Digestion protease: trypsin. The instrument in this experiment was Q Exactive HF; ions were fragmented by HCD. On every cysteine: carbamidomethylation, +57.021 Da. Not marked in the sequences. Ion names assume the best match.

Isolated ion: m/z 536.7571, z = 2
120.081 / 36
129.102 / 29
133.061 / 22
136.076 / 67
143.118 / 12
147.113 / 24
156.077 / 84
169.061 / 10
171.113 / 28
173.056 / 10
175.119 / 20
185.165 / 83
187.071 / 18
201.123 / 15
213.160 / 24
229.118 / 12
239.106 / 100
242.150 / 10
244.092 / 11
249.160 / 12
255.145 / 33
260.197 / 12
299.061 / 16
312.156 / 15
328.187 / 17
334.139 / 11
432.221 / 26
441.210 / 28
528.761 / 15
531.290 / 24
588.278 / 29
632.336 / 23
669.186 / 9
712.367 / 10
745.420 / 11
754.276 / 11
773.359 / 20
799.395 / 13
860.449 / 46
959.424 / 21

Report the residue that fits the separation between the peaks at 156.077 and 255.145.
The gap is 99.068, which matches valine (V), residue mass 99.068.

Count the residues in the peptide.
The peptide is 10 residues long.

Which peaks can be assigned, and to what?
156.077 -> y(1), 255.145 -> y(2), 441.210 -> y(4), 588.278 -> y(5), 773.359 -> y(7), 959.424 -> y(9), 171.113 -> b(2), 143.118 -> a(2), 244.092 -> internal GEG, 334.139 -> internal FGE, 120.081 -> imm. F

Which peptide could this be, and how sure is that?
LGEGQFGEVH
Conf.: 99%

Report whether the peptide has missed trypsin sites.
No missed sites.

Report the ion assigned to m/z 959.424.
You are looking at y(9) at m/z 959.424, which corresponds to the last 9 residues (GEGQFGEVH), charge 1+.

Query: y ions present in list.
y1, y2, y4, y5, y7 and y9.